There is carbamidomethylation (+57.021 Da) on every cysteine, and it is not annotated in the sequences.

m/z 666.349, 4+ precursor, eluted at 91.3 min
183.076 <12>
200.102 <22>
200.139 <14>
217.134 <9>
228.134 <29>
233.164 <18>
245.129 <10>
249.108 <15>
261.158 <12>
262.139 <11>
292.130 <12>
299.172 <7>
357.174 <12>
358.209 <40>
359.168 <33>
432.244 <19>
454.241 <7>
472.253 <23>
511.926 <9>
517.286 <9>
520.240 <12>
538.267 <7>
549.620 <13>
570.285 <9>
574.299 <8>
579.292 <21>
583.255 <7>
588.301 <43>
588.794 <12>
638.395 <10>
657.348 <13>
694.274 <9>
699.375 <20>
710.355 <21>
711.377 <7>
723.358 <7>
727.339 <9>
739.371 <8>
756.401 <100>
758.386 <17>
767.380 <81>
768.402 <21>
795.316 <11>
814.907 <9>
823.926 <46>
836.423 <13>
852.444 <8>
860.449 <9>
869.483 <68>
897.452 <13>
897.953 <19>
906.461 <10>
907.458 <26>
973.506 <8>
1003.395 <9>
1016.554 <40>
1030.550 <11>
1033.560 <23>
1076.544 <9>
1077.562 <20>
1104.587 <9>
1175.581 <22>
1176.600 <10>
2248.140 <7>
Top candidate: KQKVEGSESTTPFNLFIGNLNPNK
Posterior probability: 90%
Also possible: nothing close
Modifications: none
Formula: C118H188N32O38
Explained intensity: 60%
Marked peaks: 261.158 y2 | 358.209 y3 | 472.253 y4 | 699.375 y6 | 756.401 y7 | 869.483 y8 | 1016.554 y9 | 973.506 b9 | 1175.581 b11 | 588.301 b11 2+ | 710.355 b13 2+ | 767.380 b14 2+ | 511.926 b14 3+ | 823.926 b15 2+ | 549.620 b15 3+ | 897.452 b16 2+ | 454.241 y4-H2O | 739.371 y7-NH3 | 579.292 b11-H2O 2+ | 758.386 b14-H2O 2+ | 814.907 b15-H2O 2+ | 200.139 internal NL-CO | 217.134 internal PF-CO | 228.134 internal NL | 245.129 internal PF | 897.953 b16 2+ M+1

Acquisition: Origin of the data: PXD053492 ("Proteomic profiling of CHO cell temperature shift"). The specimen is from Cricetulus griseus. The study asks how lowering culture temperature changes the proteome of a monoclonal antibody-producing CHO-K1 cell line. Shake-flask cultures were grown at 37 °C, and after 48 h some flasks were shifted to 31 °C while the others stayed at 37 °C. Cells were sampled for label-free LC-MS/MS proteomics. Experimental condition: strain: CHO-K1 (monoclonal antibody producing); material: cells; medium: SFM-II; treatment: 37 °C (no shift). Protein cleavage by trypsin. Peptides were fragmented with HCD and the spectra were recorded on Orbitrap Eclipse.